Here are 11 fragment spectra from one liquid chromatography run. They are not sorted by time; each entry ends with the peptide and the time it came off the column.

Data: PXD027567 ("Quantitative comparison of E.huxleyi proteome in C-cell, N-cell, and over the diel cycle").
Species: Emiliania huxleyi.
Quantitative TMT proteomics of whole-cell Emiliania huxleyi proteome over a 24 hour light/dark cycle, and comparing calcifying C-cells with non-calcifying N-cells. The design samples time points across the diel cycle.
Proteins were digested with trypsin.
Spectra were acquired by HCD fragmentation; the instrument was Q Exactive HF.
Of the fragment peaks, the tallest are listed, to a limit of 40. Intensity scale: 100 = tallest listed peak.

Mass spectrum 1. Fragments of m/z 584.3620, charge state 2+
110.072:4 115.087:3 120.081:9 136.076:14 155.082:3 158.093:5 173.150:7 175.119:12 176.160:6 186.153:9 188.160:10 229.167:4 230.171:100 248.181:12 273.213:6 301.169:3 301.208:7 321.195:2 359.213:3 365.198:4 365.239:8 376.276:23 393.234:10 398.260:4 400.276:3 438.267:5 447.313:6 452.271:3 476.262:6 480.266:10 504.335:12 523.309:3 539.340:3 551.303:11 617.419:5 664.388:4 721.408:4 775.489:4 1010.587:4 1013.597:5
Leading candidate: [TMT6plex]-YSALGAK[TMT6plex]
Probability correct: 99%
Competing matches: -
What each peak is:
110.072 4 unassigned
115.087 3 unassigned
120.081 9 unassigned
136.076 14 imm Y
155.082 3 unassigned
158.093 5 unassigned
173.150 7 unassigned
175.119 12 unassigned
176.160 6 unassigned
186.153 9 unassigned
188.160 10 unassigned
229.167 4 unassigned
230.171 100 whole tag
248.181 12 unassigned
273.213 6 unassigned
301.169 3 unassigned
301.208 7 unassigned
321.195 2 unassigned
359.213 3 unassigned
365.198 4 unassigned
365.239 8 a1
376.276 23 y1
393.234 10 b1
398.260 4 unassigned
400.276 3 unassigned
438.267 5 unassigned
447.313 6 y2
452.271 3 a2
476.262 6 unassigned
480.266 10 b2
504.335 12 y3
523.309 3 a3
539.340 3 unassigned
551.303 11 b3
617.419 5 y4
664.388 4 b4
721.408 4 b5
775.489 4 y6
1010.587 4 unassigned
1013.597 5 unassigned
RT: 67.4 min

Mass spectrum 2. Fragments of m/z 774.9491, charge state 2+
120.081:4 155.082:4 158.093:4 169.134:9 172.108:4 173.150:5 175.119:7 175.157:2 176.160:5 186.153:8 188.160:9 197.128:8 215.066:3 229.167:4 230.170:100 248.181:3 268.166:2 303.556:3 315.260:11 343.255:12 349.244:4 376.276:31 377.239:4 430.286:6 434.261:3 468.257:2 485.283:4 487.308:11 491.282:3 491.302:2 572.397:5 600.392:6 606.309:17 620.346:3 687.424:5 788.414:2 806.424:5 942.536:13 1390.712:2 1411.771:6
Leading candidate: [TMT6plex]-ISGISIEEDK[TMT6plex]
Probability correct: 99%
Competing matches: -
What each peak is:
120.081 4 unassigned
155.082 4 unassigned
158.093 4 unassigned
169.134 9 unassigned
172.108 4 unassigned
173.150 5 unassigned
175.119 7 unassigned
175.157 2 unassigned
176.160 5 unassigned
186.153 8 unassigned
188.160 9 unassigned
197.128 8 unassigned
215.066 3 unassigned
229.167 4 unassigned
230.170 100 whole tag
248.181 3 unassigned
268.166 2 unassigned
303.556 3 unassigned
315.260 11 a1
343.255 12 b1
349.244 4 unassigned
376.276 31 y1
377.239 4 unassigned
430.286 6 b2
434.261 3 unassigned
468.257 2 unassigned
485.283 4 unassigned
487.308 11 b3
491.282 3 unassigned
491.302 2 y2
572.397 5 a4
600.392 6 b4
606.309 17 unassigned
620.346 3 y3
687.424 5 b5
788.414 2 unassigned
806.424 5 unassigned
942.536 13 unassigned
1390.712 2 unassigned
1411.771 6 unassigned
Likely co-fragmented peptide: [TMT6plex]-FGGDLSVSAGPVGR (2+, m/z 774.42): 175.12 = y1; 434.26 = b2; 485.28 = y5; 491.28 = b3; 606.31 = b4; 806.42 = b6; 942.54 = y10
RT: 134.8 min

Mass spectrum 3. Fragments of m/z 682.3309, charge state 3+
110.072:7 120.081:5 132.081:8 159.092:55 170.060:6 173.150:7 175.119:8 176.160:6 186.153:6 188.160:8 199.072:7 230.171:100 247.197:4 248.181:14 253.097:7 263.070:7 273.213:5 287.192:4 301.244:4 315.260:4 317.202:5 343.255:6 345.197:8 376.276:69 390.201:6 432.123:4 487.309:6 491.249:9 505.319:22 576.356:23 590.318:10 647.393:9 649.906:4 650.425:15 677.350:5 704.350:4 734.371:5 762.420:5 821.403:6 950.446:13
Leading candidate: [TMT6plex]-C[Carbamidomethyl]TVSGSEWM[Oxidation]DAAEK[TMT6plex]
Probability correct: 99%
Competing matches: -
What each peak is:
110.072 7 unassigned
120.081 5 unassigned
132.081 8 unassigned
159.092 55 imm W
170.060 6 unassigned
173.150 7 unassigned
175.119 8 unassigned
176.160 6 unassigned
186.153 6 unassigned
188.160 8 unassigned
199.072 7 unassigned
230.171 100 whole tag
247.197 4 unassigned
248.181 14 unassigned
253.097 7 unassigned
263.070 7 int M[Oxidation]D
273.213 5 unassigned
287.192 4 unassigned
301.244 4 unassigned
315.260 4 unassigned
317.202 5 unassigned
343.255 6 unassigned
345.197 8 unassigned
376.276 69 y1
390.201 6 b1
432.123 4 unassigned
487.309 6 y2-H2O
491.249 9 b2
505.319 22 y2
576.356 23 y3
590.318 10 b3
647.393 9 y4
649.906 4 unassigned
650.425 15 unassigned
677.350 5 b4
704.350 4 unassigned
734.371 5 b5
762.420 5 y5
821.403 6 b6
950.446 13 b7
RT: 103.9 min

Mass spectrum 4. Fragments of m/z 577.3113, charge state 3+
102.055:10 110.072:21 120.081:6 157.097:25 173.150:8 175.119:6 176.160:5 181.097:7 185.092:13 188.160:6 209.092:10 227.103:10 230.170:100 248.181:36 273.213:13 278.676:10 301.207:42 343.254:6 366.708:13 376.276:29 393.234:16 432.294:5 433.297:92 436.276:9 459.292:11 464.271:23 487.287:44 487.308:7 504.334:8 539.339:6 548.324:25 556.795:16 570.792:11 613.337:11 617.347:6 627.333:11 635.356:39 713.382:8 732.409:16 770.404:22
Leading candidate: [TMT6plex]-AWPEGVEPSDGK[TMT6plex]
Probability correct: 99%
Competing matches: -
What each peak is:
102.055 10 imm E
110.072 21 unassigned
120.081 6 unassigned
157.097 25 int GV
173.150 8 unassigned
175.119 6 unassigned
176.160 5 unassigned
181.097 7 unassigned
185.092 13 int PS
188.160 6 unassigned
209.092 10 int PE-H2O
227.103 10 int PE
230.170 100 whole tag
248.181 36 unassigned
273.213 13 a1
278.676 10 unassigned
301.207 42 b1
343.254 6 unassigned
366.708 13 y5²⁺
376.276 29 y1
393.234 16 unassigned
432.294 5 unassigned
433.297 92 y2
436.276 9 unassigned
459.292 11 a2
464.271 23 unassigned
487.287 44 b2
487.308 7 unassigned
504.334 8 unassigned
539.339 6 unassigned
548.324 25 y3
556.795 16 unassigned
570.792 11 unassigned
613.337 11 unassigned
617.347 6 y4-H2O
627.333 11 unassigned
635.356 39 y4
713.382 8 b4
732.409 16 y5
770.404 22 b5
RT: 115.1 min

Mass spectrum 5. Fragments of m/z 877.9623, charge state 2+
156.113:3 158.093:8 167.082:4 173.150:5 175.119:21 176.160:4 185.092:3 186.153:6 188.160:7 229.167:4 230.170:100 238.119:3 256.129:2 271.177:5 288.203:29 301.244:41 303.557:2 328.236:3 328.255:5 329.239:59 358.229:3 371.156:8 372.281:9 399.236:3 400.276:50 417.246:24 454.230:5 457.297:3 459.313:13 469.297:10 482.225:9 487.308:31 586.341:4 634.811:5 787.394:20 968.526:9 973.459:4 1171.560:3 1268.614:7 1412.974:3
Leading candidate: [TMT6plex]-VASPPTGEPSADELR
Probability correct: 99%
Competing matches: -
What each peak is:
156.113 3 unassigned
158.093 8 y1-NH3
167.082 4 int SP-H2O
173.150 5 unassigned
175.119 21 y1
176.160 4 unassigned
185.092 3 int SP
186.153 6 unassigned
188.160 7 unassigned
229.167 4 unassigned
230.170 100 whole tag
238.119 3 int ASP-H2O
256.129 2 int ASP
271.177 5 y2-NH3
288.203 29 y2
301.244 41 a1
303.557 2 unassigned
328.236 3 unassigned
328.255 5 unassigned
329.239 59 b1
358.229 3 unassigned
371.156 8 int GEPS
372.281 9 a2
399.236 3 y3-H2O
400.276 50 b2
417.246 24 y3
454.230 5 unassigned
457.297 3 unassigned
459.313 13 a3
469.297 10 b3-H2O
482.225 9 int PPTGE
487.308 31 b3
586.341 4 unassigned
634.811 5 y12²⁺
787.394 20 y7
968.526 9 b8
973.459 4 y9
1171.560 3 y11
1268.614 7 y12
1412.974 3 unassigned
RT: 90.6 min

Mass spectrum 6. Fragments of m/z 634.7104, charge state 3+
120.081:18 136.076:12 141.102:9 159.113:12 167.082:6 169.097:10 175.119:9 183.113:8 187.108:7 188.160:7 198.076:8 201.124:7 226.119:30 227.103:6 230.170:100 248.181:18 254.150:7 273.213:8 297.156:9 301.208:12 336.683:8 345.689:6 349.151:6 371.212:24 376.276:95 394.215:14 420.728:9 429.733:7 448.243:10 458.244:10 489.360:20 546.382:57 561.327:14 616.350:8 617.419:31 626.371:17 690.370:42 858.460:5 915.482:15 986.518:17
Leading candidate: [TMT6plex]-AM[Oxidation]LEPAGAISVAGLK[TMT6plex]
Probability correct: 99%
Competing matches: -
What each peak is:
120.081 18 unassigned
136.076 12 unassigned
141.102 9 int PA-CO
159.113 12 int SV-CO
167.082 6 unassigned
169.097 10 int PA
175.119 9 unassigned
183.113 8 int IS-H2O
187.108 7 int SV
188.160 7 unassigned
198.076 8 unassigned
201.124 7 int IS
226.119 30 int PAG
227.103 6 int EP
230.170 100 whole tag
248.181 18 unassigned
254.150 7 unassigned
273.213 8 a1
297.156 9 int PAGA
301.208 12 b1
336.683 8 unassigned
345.689 6 unassigned
349.151 6 unassigned
371.212 24 unassigned
376.276 95 y1
394.215 14 unassigned
420.728 9 unassigned
429.733 7 unassigned
448.243 10 b2
458.244 10 unassigned
489.360 20 y2
546.382 57 y3
561.327 14 b3
616.350 8 unassigned
617.419 31 y4
626.371 17 b4-CH4SO
690.370 42 b4
858.460 5 b6
915.482 15 b7
986.518 17 b8
RT: 172.6 min

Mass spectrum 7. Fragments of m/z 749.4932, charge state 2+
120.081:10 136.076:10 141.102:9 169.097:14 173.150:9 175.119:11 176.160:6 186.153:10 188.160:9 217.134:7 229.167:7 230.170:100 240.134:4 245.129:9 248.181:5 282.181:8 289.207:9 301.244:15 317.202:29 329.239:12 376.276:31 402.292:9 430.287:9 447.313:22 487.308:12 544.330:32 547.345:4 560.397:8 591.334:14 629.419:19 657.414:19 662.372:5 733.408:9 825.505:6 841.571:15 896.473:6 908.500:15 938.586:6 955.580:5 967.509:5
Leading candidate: [TMT6plex]-SIGGLPALLAK[TMT6plex]
Probability correct: 99%
Competing matches: -
What each peak is:
120.081 10 unassigned
136.076 10 unassigned
141.102 9 unassigned
169.097 14 unassigned
173.150 9 unassigned
175.119 11 unassigned
176.160 6 unassigned
186.153 10 unassigned
188.160 9 unassigned
217.134 7 unassigned
229.167 7 unassigned
230.170 100 whole tag
240.134 4 unassigned
245.129 9 unassigned
248.181 5 unassigned
282.181 8 int LPA
289.207 9 a1
301.244 15 unassigned
317.202 29 b1
329.239 12 unassigned
376.276 31 y1
402.292 9 a2
430.287 9 b2
447.313 22 y2
487.308 12 b3
544.330 32 b4
547.345 4 unassigned
560.397 8 y3
591.334 14 unassigned
629.419 19 a5
657.414 19 b5
662.372 5 unassigned
733.408 9 unassigned
825.505 6 b7
841.571 15 y6
896.473 6 unassigned
908.500 15 unassigned
938.586 6 b8
955.580 5 unassigned
967.509 5 unassigned
RT: 193.4 min

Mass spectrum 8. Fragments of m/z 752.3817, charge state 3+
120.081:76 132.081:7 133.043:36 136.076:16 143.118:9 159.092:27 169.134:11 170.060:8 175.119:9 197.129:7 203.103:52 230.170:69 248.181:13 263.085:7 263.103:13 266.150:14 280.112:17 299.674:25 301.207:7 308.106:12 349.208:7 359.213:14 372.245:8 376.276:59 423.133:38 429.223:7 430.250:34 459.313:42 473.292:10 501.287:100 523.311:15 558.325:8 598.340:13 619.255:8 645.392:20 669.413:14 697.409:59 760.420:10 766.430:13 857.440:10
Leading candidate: [TMT6plex]-EAAPVC[Carbamidomethyl]FDAAGLDWM[Oxidation]K[TMT6plex]
Probability correct: 99%
Competing matches: -
What each peak is:
120.081 76 imm F
132.081 7 unassigned
133.043 36 imm C(cam)
136.076 16 unassigned
143.118 9 unassigned
159.092 27 imm W
169.134 11 int PV-CO
170.060 8 unassigned
175.119 9 unassigned
197.129 7 int PV
203.103 52 unassigned
230.170 69 whole tag
248.181 13 unassigned
263.085 7 unassigned
263.103 13 int FD
266.150 14 unassigned
280.112 17 int C[Carbamidomethyl]F-CO
299.674 25 unassigned
301.207 7 unassigned
308.106 12 int C[Carbamidomethyl]F
349.208 7 unassigned
359.213 14 b1
372.245 8 unassigned
376.276 59 y1
423.133 38 int C[Carbamidomethyl]FD
429.223 7 unassigned
430.250 34 b2
459.313 42 y2-CH4SO
473.292 10 a3
501.287 100 b3
523.311 15 y2
558.325 8 unassigned
598.340 13 b4
619.255 8 int PVC[Carbamidomethyl]FD
645.392 20 y3-CH4SO
669.413 14 a5
697.409 59 b5
760.420 10 y4-CH4SO
766.430 13 unassigned
857.440 10 b6
RT: 191.6 min

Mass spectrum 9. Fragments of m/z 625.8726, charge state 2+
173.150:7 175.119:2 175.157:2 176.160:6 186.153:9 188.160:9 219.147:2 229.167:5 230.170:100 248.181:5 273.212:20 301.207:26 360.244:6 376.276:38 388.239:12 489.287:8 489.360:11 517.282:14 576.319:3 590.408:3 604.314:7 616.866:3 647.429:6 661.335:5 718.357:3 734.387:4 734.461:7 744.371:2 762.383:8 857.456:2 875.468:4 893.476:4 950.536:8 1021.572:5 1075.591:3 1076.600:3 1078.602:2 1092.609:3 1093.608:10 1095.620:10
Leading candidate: [TMT6plex]-ASESGTLK[TMT6plex]
Probability correct: 99%
Competing matches: -
What each peak is:
173.150 7 unassigned
175.119 2 unassigned
175.157 2 unassigned
176.160 6 unassigned
186.153 9 unassigned
188.160 9 unassigned
219.147 2 unassigned
229.167 5 unassigned
230.170 100 whole tag
248.181 5 unassigned
273.212 20 a1
301.207 26 b1
360.244 6 a2
376.276 38 y1
388.239 12 b2
489.287 8 a3
489.360 11 y2
517.282 14 b3
576.319 3 a4
590.408 3 y3
604.314 7 b4
616.866 3 precursor-H2O²⁺
647.429 6 y4
661.335 5 b5
718.357 3 unassigned
734.387 4 a6
734.461 7 y5
744.371 2 b6-H2O
762.383 8 b6
857.456 2 b7-H2O
875.468 4 b7
893.476 4 unassigned
950.536 8 y7
1021.572 5 unassigned
1075.591 3 unassigned
1076.600 3 unassigned
1078.602 2 unassigned
1092.609 3 unassigned
1093.608 10 unassigned
1095.620 10 unassigned
RT: 34.0 min

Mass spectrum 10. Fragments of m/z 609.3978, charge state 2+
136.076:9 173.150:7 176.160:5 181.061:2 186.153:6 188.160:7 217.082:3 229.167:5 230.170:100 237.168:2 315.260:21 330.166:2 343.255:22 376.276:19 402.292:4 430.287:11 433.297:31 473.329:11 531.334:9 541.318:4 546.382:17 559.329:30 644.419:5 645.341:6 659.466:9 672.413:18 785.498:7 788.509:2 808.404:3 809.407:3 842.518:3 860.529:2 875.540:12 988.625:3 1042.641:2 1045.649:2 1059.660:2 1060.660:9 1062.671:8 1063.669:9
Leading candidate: [TMT6plex]-LSELLGK[TMT6plex]
Probability correct: 98%
Competing matches: -
What each peak is:
136.076 9 unassigned
173.150 7 unassigned
176.160 5 unassigned
181.061 2 unassigned
186.153 6 unassigned
188.160 7 unassigned
217.082 3 int SE
229.167 5 unassigned
230.170 100 whole tag
237.168 2 unassigned
315.260 21 a1
330.166 2 int SEL
343.255 22 b1
376.276 19 y1
402.292 4 a2
430.287 11 b2
433.297 31 y2
473.329 11 unassigned
531.334 9 a3
541.318 4 b3-H2O
546.382 17 y3
559.329 30 b3
644.419 5 a4
645.341 6 unassigned
659.466 9 y4
672.413 18 b4
785.498 7 b5
788.509 2 y5
808.404 3 unassigned
809.407 3 unassigned
842.518 3 b6
860.529 2 unassigned
875.540 12 y6
988.625 3 unassigned
1042.641 2 unassigned
1045.649 2 unassigned
1059.660 2 unassigned
1060.660 9 unassigned
1062.671 8 unassigned
1063.669 9 unassigned
RT: 168.6 min

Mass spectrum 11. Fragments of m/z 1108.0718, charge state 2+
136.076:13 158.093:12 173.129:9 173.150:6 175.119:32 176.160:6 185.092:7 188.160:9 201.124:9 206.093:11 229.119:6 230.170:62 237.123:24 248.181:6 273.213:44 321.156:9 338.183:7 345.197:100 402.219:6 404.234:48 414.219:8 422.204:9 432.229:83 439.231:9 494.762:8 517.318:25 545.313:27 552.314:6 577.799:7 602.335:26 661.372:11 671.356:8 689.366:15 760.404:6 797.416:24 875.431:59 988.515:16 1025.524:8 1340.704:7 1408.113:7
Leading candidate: [TMT6plex]-DSLGSADLTTVEGSTITYR
Probability correct: 99%
Competing matches: -
What each peak is:
136.076 13 imm Y
158.093 12 y1-NH3
173.129 9 int SL-CO
173.150 6 unassigned
175.119 32 y1
176.160 6 unassigned
185.092 7 unassigned
188.160 9 unassigned
201.124 9 int SL
206.093 11 unassigned
229.119 6 int DL
230.170 62 whole tag
237.123 24 unassigned
248.181 6 unassigned
273.213 44 unassigned
321.156 9 y2-NH3
338.183 7 y2
345.197 100 b1
402.219 6 unassigned
404.234 48 a2
414.219 8 b2-H2O
422.204 9 y3-NH3
432.229 83 b2
439.231 9 y3
494.762 8 unassigned
517.318 25 a3
545.313 27 b3
552.314 6 y4
577.799 7 unassigned
602.335 26 b4
661.372 11 a5
671.356 8 b5-H2O
689.366 15 b5
760.404 6 b6
797.416 24 y7
875.431 59 b7
988.515 16 b8
1025.524 8 y9
1340.704 7 y12
1408.113 7 unassigned
RT: 161.1 min